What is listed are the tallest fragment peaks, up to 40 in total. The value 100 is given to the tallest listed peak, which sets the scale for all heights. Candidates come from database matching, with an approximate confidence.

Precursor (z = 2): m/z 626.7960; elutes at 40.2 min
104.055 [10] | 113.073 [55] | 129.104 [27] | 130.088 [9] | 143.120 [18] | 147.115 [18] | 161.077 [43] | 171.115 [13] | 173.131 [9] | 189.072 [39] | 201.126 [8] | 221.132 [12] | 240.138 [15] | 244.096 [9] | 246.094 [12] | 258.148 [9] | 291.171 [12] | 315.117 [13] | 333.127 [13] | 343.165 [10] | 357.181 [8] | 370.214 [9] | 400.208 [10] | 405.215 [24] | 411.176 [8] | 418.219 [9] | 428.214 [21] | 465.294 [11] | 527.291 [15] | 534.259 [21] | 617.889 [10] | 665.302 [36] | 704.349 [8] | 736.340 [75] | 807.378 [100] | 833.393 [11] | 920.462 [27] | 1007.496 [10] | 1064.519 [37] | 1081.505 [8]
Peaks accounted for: 147.115: y1 +K | 291.171: y3 +GS | 405.215: y4 +N | 534.259: y5 +E | 665.302: y6 +M | 736.340: y7 +A | 807.378: y8 +A | 920.462: y9 +L | 1007.496: y10 +S | 1064.519: y11 +G | 189.072: b2 +GM | 246.094: b3 +G | 333.127: b4 +S | 129.104: y1-H2O | 130.088: y1-NH3 | 315.117: b4-H2O | 161.077: a2 | 173.131: internal SL-CO | 201.126: internal SL | 240.138: internal GSL-H2O | 244.096: internal EN | 258.148: internal GSL | 104.055: imm(M)
Best candidate: GMGSLAAMENGSK (high)
PTMs: none; Explained intensity: 71%; Bonds covered: 10 of 12; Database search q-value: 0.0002; Protein match: Inosine-5'-monophosphate dehydrogenase (guaB, A0A1D2KFH5); Residues: 390-402

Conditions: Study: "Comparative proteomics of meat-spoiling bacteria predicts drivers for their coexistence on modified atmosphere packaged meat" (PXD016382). Conditions of this sample: material: bacterial cells; medium: meat simulation medium; time: exponential growth phase. The enzyme used for digestion was trypsin. Recorded with HCD fragmentation (instrument: Q Exactive HF-X).